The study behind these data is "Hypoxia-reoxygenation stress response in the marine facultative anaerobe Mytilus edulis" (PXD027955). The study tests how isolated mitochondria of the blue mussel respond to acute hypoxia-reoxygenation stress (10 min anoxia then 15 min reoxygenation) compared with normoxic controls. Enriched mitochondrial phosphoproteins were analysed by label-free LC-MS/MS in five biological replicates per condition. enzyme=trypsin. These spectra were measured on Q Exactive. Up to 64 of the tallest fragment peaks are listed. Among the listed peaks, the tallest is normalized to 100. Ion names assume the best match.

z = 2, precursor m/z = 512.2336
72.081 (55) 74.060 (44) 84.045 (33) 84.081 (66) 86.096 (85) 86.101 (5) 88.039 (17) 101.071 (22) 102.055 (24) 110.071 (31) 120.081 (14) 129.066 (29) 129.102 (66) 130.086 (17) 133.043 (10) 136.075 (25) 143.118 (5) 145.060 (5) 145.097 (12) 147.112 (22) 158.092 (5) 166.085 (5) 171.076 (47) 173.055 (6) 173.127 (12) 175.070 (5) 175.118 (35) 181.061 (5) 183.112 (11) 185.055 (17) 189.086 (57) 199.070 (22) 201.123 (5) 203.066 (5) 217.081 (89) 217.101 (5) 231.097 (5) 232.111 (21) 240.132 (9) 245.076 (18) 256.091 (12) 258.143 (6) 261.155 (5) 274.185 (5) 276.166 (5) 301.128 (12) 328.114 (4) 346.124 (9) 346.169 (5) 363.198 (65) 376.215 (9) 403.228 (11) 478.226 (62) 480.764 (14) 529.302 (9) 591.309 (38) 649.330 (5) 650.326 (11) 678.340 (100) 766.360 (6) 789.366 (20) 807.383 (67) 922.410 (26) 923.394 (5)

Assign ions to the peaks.
y6 678.340 | b2 217.081 | imm L/I 86.096 | y7 807.383 | y3 363.198 | y4 478.226 | a2 189.086 | a1 74.060 | y5 591.309 | y1 175.118 | imm E-H2O 84.045 | y8 922.410 | imm E 102.055 | b2-H2O 199.070 | y7-H2O 789.366 | int DE 245.076 | imm D 88.039 | int DS-H2O 185.055 | int SL-CO 173.127 | int SL-H2O 183.112 | b3 346.124 | y1-NH3 158.092 | int DS-CO 175.070 | y2 276.166 | y3-NH3 346.169 | int SL 201.123 | int DS 203.066 | b3-H2O 328.114

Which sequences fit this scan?
TDESLDSTR (very high)

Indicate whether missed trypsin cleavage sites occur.
No missed sites.

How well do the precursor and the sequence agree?
The theoretical value, m/z 512.2331, yields a relative error of +1.0 ppm.

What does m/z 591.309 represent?
m/z: 591.309 | Ion: y5 | Description: the last 5 residues (LDSTR), charge 1+

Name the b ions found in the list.
b2 and b3.